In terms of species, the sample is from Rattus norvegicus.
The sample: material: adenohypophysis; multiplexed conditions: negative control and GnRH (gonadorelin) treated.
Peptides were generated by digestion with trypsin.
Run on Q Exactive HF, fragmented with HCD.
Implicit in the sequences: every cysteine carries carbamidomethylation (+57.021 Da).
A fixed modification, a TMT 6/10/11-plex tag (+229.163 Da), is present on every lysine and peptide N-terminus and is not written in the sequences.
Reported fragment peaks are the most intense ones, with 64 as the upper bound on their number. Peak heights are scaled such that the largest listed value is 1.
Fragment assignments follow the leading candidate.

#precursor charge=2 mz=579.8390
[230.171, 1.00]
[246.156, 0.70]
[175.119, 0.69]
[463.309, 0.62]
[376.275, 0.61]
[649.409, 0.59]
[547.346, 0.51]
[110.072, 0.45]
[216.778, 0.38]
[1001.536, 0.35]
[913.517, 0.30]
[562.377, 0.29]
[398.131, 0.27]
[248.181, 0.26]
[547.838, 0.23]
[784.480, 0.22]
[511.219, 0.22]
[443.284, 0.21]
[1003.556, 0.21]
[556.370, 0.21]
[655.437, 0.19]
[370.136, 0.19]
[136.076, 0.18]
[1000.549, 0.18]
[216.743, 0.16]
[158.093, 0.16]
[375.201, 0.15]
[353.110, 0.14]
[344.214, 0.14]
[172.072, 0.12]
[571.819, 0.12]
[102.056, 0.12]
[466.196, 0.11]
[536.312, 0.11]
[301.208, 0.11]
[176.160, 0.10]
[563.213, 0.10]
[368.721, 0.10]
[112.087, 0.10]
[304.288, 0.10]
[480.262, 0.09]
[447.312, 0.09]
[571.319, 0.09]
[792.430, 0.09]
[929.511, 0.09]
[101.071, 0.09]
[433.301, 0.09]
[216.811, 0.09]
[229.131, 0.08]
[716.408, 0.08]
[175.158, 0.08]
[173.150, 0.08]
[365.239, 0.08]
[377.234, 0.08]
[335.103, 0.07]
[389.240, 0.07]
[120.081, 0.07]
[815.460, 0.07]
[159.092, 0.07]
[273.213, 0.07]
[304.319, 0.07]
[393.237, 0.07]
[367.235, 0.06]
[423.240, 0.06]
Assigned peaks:
102.056  imm E
112.087  imm R-NH3
158.093  y1-NH3
175.119  y1
229.131  y2-NH3
230.171  cleaved tag
246.156  y2
344.214  b1
375.201  y3
443.284  b2
556.370  b3
571.319  prec-NH3 2+
571.819  prec-NH3 2+ 13C
655.437  b4
784.480  b5
815.460  y7
913.517  b6
Likeliest peptide: NVLVEEAR [0.99]
PTMs: only the fixed ones
Elemental formula: C47[13C]4H88N13[15N]O16
Precursor mass error: +2.3 ppm
Share of listed intensity explained: 35%
Cleavages seen: 7 of 7
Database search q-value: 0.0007
Order not fixed by the main ion series: none